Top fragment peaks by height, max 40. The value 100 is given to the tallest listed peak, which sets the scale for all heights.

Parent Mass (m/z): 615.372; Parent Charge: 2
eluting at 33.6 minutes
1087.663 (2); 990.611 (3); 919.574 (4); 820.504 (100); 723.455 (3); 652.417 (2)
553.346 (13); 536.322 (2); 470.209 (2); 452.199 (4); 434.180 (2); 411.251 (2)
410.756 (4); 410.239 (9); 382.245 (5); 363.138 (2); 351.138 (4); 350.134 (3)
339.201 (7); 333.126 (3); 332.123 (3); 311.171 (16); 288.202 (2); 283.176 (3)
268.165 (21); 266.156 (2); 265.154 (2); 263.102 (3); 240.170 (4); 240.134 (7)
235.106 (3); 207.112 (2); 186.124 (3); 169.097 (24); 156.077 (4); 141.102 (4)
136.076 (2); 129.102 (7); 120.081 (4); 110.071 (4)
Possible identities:
1. AAPAVPAVPAPIR	very high, 99%
Chemical formula: C57H96N16O14
Monoisotopic mass: 1228.7292 Da
Bonds covered: 8 of 12
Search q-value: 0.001
Observed mass: 1228.729 Da
Order not shown by the fragments: P9-P11, I12-R13
Peaks accounted for:
mz,ion
141.102,internal-AP-CO
169.097,internal-AP
240.134,b3
268.165,internal-PAV
283.176,a4
288.202,y2
311.171,b4
339.201,internal-APAV
382.245,a5
410.239,b5
410.756,y8 2+
536.322,y5-NH3
553.346,y5
652.417,y6
723.455,y7
820.504,y8
919.574,y9
990.611,y10
1087.663,y11

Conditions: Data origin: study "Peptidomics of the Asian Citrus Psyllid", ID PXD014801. The sample was sourced from Diaphorina citri. The study develops methods to extract endogenous peptides from the Asian citrus psyllid, the insect vector of the bacteria causing Huanglongbing, and describes its native peptidome with a focus on candidate neuropeptides. Phenol, chloroform/methanol and TCA/acetone extraction methods were compared. Peptides extracted with phenol, chloroform/methanol or TCA/acetone methods, separated by centrifugal ultrafiltration, desalted, and analysed by high-resolution LC-MS/MS on an Orbitrap Fusion Lumos. Enzyme field: none; sample not digested. The mass spectrometer used for acquisition was Orbitrap Fusion Lumos.